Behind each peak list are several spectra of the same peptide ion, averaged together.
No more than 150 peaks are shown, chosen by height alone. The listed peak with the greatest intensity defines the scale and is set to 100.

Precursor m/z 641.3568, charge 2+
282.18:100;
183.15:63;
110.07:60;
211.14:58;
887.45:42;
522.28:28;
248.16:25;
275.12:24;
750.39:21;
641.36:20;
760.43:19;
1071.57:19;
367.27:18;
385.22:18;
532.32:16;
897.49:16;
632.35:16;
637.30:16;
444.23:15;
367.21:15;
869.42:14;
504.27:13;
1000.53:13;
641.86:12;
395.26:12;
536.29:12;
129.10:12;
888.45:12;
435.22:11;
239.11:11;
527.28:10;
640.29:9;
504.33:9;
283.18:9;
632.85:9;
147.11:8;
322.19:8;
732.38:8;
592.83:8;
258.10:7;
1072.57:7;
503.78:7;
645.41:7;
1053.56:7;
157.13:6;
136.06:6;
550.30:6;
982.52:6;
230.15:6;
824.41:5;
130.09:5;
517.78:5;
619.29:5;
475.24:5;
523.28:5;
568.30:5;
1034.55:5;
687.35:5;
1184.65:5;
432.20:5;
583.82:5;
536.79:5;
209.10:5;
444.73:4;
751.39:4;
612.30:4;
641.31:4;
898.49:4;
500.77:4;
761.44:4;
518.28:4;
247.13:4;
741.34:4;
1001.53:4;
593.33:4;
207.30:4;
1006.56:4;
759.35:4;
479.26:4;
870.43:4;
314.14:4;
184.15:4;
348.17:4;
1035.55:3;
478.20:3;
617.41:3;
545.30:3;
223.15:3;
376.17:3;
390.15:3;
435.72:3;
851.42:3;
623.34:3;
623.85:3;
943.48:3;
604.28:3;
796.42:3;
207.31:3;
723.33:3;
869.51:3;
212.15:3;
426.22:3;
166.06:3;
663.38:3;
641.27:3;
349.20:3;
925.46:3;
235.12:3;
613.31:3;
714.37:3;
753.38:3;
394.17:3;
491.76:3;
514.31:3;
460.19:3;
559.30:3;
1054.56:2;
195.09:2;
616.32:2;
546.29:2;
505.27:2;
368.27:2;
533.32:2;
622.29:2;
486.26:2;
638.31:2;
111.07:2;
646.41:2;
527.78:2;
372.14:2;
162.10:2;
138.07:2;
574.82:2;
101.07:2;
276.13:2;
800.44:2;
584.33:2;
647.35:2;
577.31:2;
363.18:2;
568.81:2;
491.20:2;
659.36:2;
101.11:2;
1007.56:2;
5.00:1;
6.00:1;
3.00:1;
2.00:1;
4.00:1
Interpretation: PLAIHLDHHTK
Probability correct: 99%
Also possible: none in contention
Chemical formula: C58H92N18O15; Explained intensity: 82%; Bonds covered: 10 of 10; Protein match: D-tagatose-1,6-bisphosphate aldolase subunit GatY (gatY, P0C8J6); Residues: 76-86; Protein's organism: Escherichia coli; Residues the ladder does not order: none
Peak labels:
y1: 147.11
y2: 248.16
y3: 385.22
y4: 522.28
y5: 637.30
y6: 750.39
y7: 887.45
y7²⁺: 444.23
y8: 1000.53
y8²⁺: 500.77
y9: 1071.57
y9²⁺: 536.29
y10: 1184.65
y10²⁺: 592.83
b2: 211.14
b3: 282.18
b4: 395.26
b5: 532.32
b6: 645.41
b7: 760.43
b8: 897.49
b9: 1034.55
b9²⁺: 517.78
b10²⁺: 568.30
y1-H2O: 129.10
y1-NH3: 130.09
y2-H2O: 230.15
y3-H2O: 367.21
y4-H2O: 504.27
y5-H2O: 619.29
y6-H2O: 732.38
y7-H2O²⁺: 435.22
y8-H2O: 982.52
y8-H2O²⁺: 491.76
y9-H2O: 1053.56
y9-H2O²⁺: 527.28
y10-H2O²⁺: 583.82
b5-H2O: 514.31
b10-H2O²⁺: 559.30
a2: 183.15
a4: 367.27
a5: 504.33
a6: 617.41
a9: 1006.56
precursor-H2O²⁺: 632.35
precursor²⁺: 641.36
int. HT: 239.11
int. HH-CO: 247.13
int. HH: 275.12
int. AIH: 322.19
int. HHT: 376.17
int. DHH: 390.15
int. IHLD: 479.26
int. DHHT: 491.20
immonium K: 101.11
immonium H: 110.07
immonium H iso1: 111.07
a2 iso1: 184.15
b2 iso1: 212.15
int. HH iso1: 276.13
b3 iso1: 283.18
a4 iso1: 368.27
y7-H2O²⁺ iso1: 435.72
y7²⁺ iso1: 444.73
y4-H2O iso1: 505.27
b9²⁺ iso1: 518.28
y4 iso1: 523.28
y9-H2O²⁺ iso1: 527.78
b5 iso1: 533.32
y9²⁺ iso1: 536.79
b10²⁺ iso1: 568.81
y10-H2O²⁺ iso1: 584.33
y10²⁺ iso1: 593.33
precursor-H2O²⁺ iso1: 632.85
y5 iso1: 638.31
precursor²⁺ iso1: 641.86
b6 iso1: 646.41
y6 iso1: 751.39
b7 iso1: 761.44
y7 iso1: 888.45
b8 iso1: 898.49
y8 iso1: 1001.53
a9 iso1: 1007.56
b9 iso1: 1035.55
y9-H2O iso1: 1054.56
y9 iso1: 1072.57

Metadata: The specimen is from Escherichia coli. Fragmentation was carried out by HCD.